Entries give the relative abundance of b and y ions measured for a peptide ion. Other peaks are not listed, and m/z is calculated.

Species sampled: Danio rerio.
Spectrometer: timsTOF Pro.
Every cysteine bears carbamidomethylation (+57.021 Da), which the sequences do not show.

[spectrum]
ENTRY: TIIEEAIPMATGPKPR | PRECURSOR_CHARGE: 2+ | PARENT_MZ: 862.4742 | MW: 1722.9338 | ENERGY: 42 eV
│ peak_mz │ Abund │ annotation │
│ 215.139 │ 4 │ b2 │
│ 272.172 │ 3 │ y2 │
│ 328.223 │ 4 │ b3 │
│ 400.267 │ 2 │ y3 │
│ 457.266 │ 7 │ b4 │
│ 497.319 │ 2 │ y4 │
│ 554.341 │ 5 │ y5 │
│ 586.308 │ 14 │ b5 │
│ 655.389 │ 4 │ y6 │
│ 657.345 │ 26 │ b6 │
│ 726.426 │ 4 │ y7 │
│ 770.429 │ 8 │ b7 │
│ 857.466 │ 5 │ y8 │
│ 867.482 │ 2 │ b8 │
│ 954.519 │ 100 │ y9 │
│ 998.523 │ 1 │ b9 │
│ 1067.603 │ 12 │ y10 │
│ 1069.560 │ 1 │ b10 │
│ 1138.640 │ 5 │ y11 │
│ 1170.608 │ 1 │ b11 │
│ 1267.683 │ 2 │ y12 │
│ 1396.725 │ 1 │ y13 │
│ 1452.777 │ 1 │ b14 │
│ 1509.809 │ 1 │ y14 │

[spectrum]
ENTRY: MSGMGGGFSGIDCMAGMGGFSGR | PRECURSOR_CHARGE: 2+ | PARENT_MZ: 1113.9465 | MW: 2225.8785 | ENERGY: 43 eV
│ peak_mz │ Abund │ annotation │
│ 232.140 │ 58 │ y2 │
│ 276.101 │ 8 │ b3 │
│ 319.172 │ 19 │ y3 │
│ 407.142 │ 27 │ b4 │
│ 464.163 │ 67 │ b5 │
│ 466.241 │ 32 │ y4 │
│ 521.185 │ 29 │ b6 │
│ 523.262 │ 51 │ y5 │
│ 578.206 │ 29 │ b7 │
│ 580.284 │ 96 │ y6 │
│ 711.324 │ 28 │ y7 │
│ 725.275 │ 31 │ b8 │
│ 768.346 │ 100 │ y8 │
│ 812.307 │ 21 │ b9 │
│ 839.383 │ 55 │ y9 │
│ 869.328 │ 28 │ b10 │
│ 970.423 │ 7 │ y10 │
│ 982.412 │ 54 │ b11 │
│ 1097.439 │ 28 │ b12 │
│ 1130.454 │ 26 │ y11 │
│ 1245.481 │ 24 │ y12 │
│ 1257.470 │ 17 │ b13 │
│ 1358.565 │ 26 │ y13 │
│ 1415.586 │ 23 │ y14 │
│ 1459.547 │ 17 │ b15 │
│ 1502.619 │ 7 │ y15 │

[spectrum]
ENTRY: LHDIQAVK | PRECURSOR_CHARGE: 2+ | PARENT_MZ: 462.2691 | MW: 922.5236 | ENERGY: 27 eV
│ peak_mz │ Abund │ annotation │
│ 246.181 │ 18 │ y2 │
│ 251.150 │ 48 │ b2 │
│ 317.218 │ 37 │ y3 │
│ 366.177 │ 100 │ b3 │
│ 445.277 │ 5 │ y4 │
│ 479.261 │ 27 │ b4 │
│ 558.361 │ 33 │ y5 │
│ 607.320 │ 70 │ b5 │
│ 673.388 │ 40 │ y6 │
│ 678.357 │ 22 │ b6 │
│ 777.425 │ 10 │ b7 │
│ 810.447 │ 47 │ y7 │

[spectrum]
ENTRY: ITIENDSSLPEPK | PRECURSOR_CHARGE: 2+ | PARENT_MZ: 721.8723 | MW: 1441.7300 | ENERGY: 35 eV
│ peak_mz │ Abund │ annotation │
│ 215.139 │ 61 │ b2 │
│ 457.266 │ 66 │ b4 │
│ 470.261 │ 48 │ y4 │
│ 583.345 │ 79 │ y5 │
│ 670.377 │ 40 │ y6 │
│ 757.409 │ 100 │ y7 │
│ 872.436 │ 19 │ y8 │
│ 973.484 │ 82 │ b9 │
│ 986.479 │ 68 │ y9 │
│ 1115.521 │ 39 │ y10 │
│ 1228.606 │ 87 │ y11 │
│ 1329.653 │ 48 │ y12 │